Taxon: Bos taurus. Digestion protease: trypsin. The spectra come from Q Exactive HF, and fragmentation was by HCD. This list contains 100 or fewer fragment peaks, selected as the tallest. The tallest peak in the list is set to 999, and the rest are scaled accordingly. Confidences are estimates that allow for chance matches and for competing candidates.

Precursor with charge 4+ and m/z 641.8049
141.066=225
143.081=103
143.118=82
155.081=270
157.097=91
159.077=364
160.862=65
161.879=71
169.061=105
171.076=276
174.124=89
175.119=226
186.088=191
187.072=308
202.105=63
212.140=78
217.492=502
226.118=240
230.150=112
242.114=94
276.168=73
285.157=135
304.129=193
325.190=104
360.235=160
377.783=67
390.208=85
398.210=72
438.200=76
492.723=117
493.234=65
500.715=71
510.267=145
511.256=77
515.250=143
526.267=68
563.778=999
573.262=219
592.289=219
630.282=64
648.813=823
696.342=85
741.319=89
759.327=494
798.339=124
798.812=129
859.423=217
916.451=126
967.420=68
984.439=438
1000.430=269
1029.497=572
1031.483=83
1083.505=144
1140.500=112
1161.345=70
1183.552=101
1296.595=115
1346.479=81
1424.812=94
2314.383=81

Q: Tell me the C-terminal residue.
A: Arginine, i.e. R.

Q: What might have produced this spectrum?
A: GESGNKGEPGAVGQP[+15.9949]GPP[+15.9949]GPSGEEGKR
Estimated confidence: fairly confident

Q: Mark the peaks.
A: 175.119 (y1); 360.235 (y3); 859.423 (y8); 916.451 (y9); 1029.497 (y10); 515.250 (y10^2); 563.778 (y11^2); 592.289 (y12^2); 648.813 (y13^2); 187.072 (b2); 573.262 (b6); 630.282 (b7); 759.327 (b8); 984.439 (b11); 492.723 (b11^2); 1083.505 (b12); 169.061 (b2-H2O); 741.319 (b8-H2O); 967.420 (b11-NH3); 159.077 (a2); 143.081 (internal P[+15.9949]G-CO); 155.081 (internal PG); 157.097 (internal VG); 171.076 (internal P[+15.9949]G); 186.088 (internal GQ); 226.118 (internal PGA); 242.114 (internal QP[+15.9949]); 285.157 (internal VGQ); 438.200 (internal P[+15.9949]GPP[+15.9949]G); 510.267 (internal PGAVGQ)

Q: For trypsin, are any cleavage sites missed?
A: 2 in total, after K6 and K26.